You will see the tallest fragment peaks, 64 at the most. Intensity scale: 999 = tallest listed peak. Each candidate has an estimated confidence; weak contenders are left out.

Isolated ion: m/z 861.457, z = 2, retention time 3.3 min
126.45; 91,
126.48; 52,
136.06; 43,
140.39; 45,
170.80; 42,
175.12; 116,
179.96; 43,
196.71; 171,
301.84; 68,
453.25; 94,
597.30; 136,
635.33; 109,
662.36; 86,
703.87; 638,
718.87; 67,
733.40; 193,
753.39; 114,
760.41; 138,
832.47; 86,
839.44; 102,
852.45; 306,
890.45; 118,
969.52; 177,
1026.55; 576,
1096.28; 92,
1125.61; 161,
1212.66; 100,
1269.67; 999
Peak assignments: 175.12 [y1 +R]; 662.36 [y7]; 733.40 [y8 +A]; 832.47 [y9 +V]; 969.52 [y10 +H]; 1026.55 [y11 +G]; 1125.61 [y12 +V]; 1212.66 [y13 +S]; 1269.67 [y14 +G]; 635.33 [y14^2]; 703.87 [y15^2 +H]; 760.41 [y16^2 +L]; 453.25 [b4]; 597.30 [b6 +GS]; 753.39 [b8 +VG]; 890.45 [b9 +H]; 852.45 [precursor-18^2]
Proposed sequence: TTLHGSVGHVAGASSGKR (99%)
Mods: none | Theoretical neutral mass: 1720.8969 Da | Matched intensity: 84% | Cleavages seen: 11 of 17 | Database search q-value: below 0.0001 | Source protein: Phytanoyl-CoA dioxygenase family protein (SMACR_03481, A0A8S8ZXQ5) | Protein positions: 221-238 | Neutral mass: 1720.899 Da | Order taken from the database: G12-K17

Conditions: The sample was taken from Sordaria macrospora. Sample conditions: strain: R19027 (wild type); genotype: wild type; genome: PRJNA391581; material: mycelium; time: 7 days; medium: BMM liquid medium; method: trypsin digestion, pH 8. Enzymatic digestion was performed using trypsin.